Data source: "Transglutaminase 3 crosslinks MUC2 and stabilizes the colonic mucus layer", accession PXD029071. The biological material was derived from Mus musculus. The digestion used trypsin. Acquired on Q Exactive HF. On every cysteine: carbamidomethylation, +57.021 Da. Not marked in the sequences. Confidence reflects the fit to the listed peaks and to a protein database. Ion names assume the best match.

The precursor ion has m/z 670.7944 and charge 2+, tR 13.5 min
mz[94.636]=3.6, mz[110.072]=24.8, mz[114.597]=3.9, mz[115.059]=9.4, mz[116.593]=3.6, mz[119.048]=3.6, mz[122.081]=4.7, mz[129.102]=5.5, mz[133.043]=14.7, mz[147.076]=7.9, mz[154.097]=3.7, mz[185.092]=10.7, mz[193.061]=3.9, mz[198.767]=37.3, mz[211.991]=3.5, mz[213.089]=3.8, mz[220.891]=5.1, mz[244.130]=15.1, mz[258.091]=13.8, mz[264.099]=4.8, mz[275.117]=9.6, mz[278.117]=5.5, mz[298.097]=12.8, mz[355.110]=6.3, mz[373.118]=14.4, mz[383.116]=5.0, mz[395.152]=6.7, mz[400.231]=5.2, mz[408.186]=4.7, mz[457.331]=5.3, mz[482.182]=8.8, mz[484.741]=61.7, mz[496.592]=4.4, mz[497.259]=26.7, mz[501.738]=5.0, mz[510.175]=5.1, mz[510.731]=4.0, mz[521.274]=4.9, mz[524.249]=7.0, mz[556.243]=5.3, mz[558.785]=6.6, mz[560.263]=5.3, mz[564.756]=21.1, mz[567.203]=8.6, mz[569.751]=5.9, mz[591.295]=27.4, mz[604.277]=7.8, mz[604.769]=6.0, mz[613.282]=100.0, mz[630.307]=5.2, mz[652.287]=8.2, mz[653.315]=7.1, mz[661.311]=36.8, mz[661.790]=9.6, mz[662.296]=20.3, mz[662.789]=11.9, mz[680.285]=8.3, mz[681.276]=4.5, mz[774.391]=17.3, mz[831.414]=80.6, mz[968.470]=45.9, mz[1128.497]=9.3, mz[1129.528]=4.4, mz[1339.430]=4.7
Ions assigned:
147.08 y1
244.13 y2
400.23 y3
560.26 y4
661.31 y5
774.39 y6
831.41 y7
968.47 y8
484.74 y8++
1128.50 y9
564.76 y9++
613.28 y10++
213.09 b2
373.12 b3
510.18 b4
567.20 b5
680.29 b6
556.24 y9-NH3++
604.28 y10-H2O++
604.77 y10-NH3++
355.11 b3-H2O
185.09 a2
482.18 a4
652.29 a6
661.79 p-H2O++
258.09 internal-PC
298.10 internal-CH
395.15 internal-PCH
110.07 imm(H)
133.04 imm(C(cam))
Ranked matches:
  DPCHGITCRPQ (almost certain, 99%)
PTMs: only the fixed ones
Formula: C53H85N19O18S2
Precursor error: -1.4 ppm
Bonds covered: 10 of 10
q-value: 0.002
Protein's organism: Mus musculus
Neutral mass: 1339.574 Da
Cleavage: one end was not made by the enzyme
Order not shown by the fragments: none